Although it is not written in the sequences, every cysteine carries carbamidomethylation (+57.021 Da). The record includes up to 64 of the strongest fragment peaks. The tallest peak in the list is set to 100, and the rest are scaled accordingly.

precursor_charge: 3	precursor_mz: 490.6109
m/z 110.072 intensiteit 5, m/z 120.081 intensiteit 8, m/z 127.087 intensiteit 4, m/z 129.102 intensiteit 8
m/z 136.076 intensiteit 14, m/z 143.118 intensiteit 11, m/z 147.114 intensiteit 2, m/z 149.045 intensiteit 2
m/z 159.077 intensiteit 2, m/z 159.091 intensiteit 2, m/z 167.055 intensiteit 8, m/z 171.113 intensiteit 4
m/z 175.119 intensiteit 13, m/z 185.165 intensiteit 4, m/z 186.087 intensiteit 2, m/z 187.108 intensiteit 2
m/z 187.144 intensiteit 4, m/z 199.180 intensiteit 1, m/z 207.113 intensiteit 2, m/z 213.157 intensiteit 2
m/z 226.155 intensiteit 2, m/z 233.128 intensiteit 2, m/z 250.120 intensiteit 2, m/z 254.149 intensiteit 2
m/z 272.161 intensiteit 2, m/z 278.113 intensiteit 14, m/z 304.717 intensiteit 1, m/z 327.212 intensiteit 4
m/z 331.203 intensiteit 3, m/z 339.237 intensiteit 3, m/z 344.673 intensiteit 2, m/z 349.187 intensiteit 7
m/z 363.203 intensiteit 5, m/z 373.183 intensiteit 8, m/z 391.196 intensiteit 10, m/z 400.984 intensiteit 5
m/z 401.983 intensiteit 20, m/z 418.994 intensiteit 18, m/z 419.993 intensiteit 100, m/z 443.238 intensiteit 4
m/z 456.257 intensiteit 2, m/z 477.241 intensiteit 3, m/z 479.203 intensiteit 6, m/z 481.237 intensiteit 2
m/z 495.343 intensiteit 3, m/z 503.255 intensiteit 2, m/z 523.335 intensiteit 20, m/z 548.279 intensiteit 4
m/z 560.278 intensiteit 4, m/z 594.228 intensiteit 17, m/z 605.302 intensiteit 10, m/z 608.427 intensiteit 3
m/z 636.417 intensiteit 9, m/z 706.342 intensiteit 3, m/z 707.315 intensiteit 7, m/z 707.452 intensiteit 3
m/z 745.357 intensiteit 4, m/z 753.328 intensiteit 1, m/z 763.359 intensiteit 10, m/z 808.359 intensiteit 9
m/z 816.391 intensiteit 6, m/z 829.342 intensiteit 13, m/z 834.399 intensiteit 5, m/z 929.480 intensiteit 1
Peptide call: GRIPVIAGTGANSTR (99%)
Modifications: none | Backbone bonds with an ion: 10 of 14 | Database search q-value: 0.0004
Peaks accounted for:
175.119  y1
363.203  y3
477.241  y4
548.279  y5
605.302  y6
706.342  y7
763.359  y8
834.399  y9
327.212  b3
523.335  b5
636.417  b6
707.452  b7
344.673  y7-H2O++
745.357  y8-H2O
373.183  y8-H2O++
816.391  y9-H2O
929.480  y10-H2O
495.343  a5
608.427  a6

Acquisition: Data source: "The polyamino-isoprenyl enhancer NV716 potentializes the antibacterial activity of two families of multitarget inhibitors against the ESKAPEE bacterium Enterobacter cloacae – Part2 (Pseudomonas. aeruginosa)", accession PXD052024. Sample origin: Pseudomonas aeruginosa BWHPSA046. The sample: strain: PAO1; material: total cell lysate; extract: streptavidin enrichment of desthiobiotin-clicked proteins. Peptides were generated by digestion with trypsin. The data come from Q Exactive Plus. Peaks come from MaxQuant's processed lists, in which most multiply charged fragments are given as 1+.